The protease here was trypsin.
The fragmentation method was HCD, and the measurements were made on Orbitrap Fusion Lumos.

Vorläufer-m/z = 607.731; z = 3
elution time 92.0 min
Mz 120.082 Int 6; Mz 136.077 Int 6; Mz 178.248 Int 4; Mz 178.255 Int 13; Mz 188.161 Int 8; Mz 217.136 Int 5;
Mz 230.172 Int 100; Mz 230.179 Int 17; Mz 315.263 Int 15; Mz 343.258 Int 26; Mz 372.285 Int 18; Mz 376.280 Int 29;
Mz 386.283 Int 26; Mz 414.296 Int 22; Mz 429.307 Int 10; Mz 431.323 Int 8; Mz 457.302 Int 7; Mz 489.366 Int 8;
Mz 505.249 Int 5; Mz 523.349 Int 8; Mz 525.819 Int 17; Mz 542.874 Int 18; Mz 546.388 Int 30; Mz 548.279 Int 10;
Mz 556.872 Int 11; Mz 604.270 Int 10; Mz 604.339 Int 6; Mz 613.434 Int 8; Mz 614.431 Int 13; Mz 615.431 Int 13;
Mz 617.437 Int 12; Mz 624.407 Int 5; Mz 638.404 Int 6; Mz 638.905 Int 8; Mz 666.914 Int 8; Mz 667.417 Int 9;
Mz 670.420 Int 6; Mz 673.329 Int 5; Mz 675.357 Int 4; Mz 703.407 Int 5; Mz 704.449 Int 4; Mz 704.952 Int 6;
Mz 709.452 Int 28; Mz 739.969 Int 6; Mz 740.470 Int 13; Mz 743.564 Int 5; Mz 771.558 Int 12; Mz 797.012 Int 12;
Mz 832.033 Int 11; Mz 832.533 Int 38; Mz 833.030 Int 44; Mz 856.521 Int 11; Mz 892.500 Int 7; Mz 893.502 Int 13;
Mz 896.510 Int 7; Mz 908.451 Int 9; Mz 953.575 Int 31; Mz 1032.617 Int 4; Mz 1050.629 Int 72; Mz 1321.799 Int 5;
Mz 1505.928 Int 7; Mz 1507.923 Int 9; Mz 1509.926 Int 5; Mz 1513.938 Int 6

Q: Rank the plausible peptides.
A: (+229.16)-IAK(+229.16)PPFYGLK(+229.16)
Est. probability: 0.99

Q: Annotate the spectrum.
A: 230.172 -> whole tag | 1050.629 -> y(7) | 953.575 -> y(6) | 546.388 -> y(3) | 376.280 -> y(1) | 709.452 -> y(4) | 343.258 -> b(1) | 386.283 -> b(3)(2+) | 414.296 -> b(2) | 525.819 -> y(7)(2+) | 315.263 -> a(1) | 771.558 -> b(3) | 556.872 -> b(6)(2+) | 856.521 -> y(5) | 429.307 -> int AK(+229.16) | 667.417 -> b(8)(2+)+i | 666.914 -> b(8)(2+) | 638.905 -> b(7)(2+)+i | 489.366 -> y(2) | 638.404 -> b(7)(2+) | 120.082 -> immonium F | 739.969 -> y(9)(2+) | 704.952 -> y(8)(2+)+i | 136.077 -> immonium Y | 743.564 -> a(3) | 505.249 -> int PPFY | 675.357 -> int PPFYGL | 704.449 -> y(8)(2+)

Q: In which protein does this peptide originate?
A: Fumarate reductase/succinate dehydrogenase flavoprotein domain protein (Dhaf_2507, B8FUC1), residues 503 to 512.

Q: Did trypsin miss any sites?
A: No missed sites.

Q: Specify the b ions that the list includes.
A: b1, b2, b3, b6, b7 and b8.